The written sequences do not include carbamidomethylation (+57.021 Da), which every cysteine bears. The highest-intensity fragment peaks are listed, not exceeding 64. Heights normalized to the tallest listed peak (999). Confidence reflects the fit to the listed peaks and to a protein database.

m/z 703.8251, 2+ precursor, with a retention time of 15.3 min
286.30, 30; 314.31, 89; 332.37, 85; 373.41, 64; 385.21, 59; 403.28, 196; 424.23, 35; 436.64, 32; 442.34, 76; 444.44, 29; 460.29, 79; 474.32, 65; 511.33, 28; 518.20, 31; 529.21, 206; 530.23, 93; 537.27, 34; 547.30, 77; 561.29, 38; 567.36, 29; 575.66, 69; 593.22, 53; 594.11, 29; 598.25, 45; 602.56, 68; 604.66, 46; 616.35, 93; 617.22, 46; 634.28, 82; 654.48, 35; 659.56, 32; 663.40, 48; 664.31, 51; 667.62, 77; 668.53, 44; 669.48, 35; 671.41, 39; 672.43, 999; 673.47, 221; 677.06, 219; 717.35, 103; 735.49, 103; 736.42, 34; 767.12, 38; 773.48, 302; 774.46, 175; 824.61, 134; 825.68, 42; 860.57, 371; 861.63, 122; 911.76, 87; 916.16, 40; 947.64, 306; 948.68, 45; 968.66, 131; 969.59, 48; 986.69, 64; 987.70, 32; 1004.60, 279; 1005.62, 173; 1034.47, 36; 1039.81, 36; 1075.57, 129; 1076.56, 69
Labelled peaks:
286.30,y(2) +TR(+10.01)
373.41,y(3) +S
474.32,y(4) +T
672.43,y(6) +PT
773.48,y(7) +T
860.57,y(8) +S
947.64,y(9) +S
1004.60,y(10) +G
1075.57,y(11) +A
332.37,b(3) +DSE
403.28,b(4) +A
460.29,b(5) +G
547.30,b(6) +S
634.28,b(7) +S
735.49,b(8) +T
1034.47,b(11) +PTT
654.48,y(6)-H2O
314.31,b(3)-H2O
385.21,b(4)-H2O
442.34,b(5)-H2O
529.21,b(6)-H2O
616.35,b(7)-H2O
717.35,b(8)-H2O
530.23,b(6)-H2O isotope
617.22,b(7)-H2O isotope
673.47,y(6) isotope
736.42,b(8) isotope
774.46,y(7) isotope
861.63,y(8) isotope
948.68,y(9) isotope
1005.62,y(10) isotope
1076.56,y(11) isotope
Match: DSEAGSSTPTTSTR(+10.01)
Confidence: firm
Formula: C47[13C]6H89N13[15N]4O27
Calculated mass: 1405.6196 Da
Mass error: +11.4 ppm
Matched intensity: 73%
Backbone bonds with an ion: 9 of 13
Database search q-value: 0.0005
Protein: SWI/SNF-related matrix-associated actin-dependent regulator of chromatin subfamily A member 4 (Smarca4, Q3TKT4)
Protein positions: 1383-1396
Taxon: Mus musculus
Observed mass: 1405.636 Da

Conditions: The sample material stems from Mus musculus. Sample details: material: embryonic stem cells; silac mix: empty vector IP (light) vs Tet1 FLAG IP (heavy). Proteins were cut into peptides with trypsin. Mass spectrometer: LTQ Orbitrap Velos. Fragmentation method: CID. Low-resolution MS/MS; allow 0.5 m/z on fragment masses.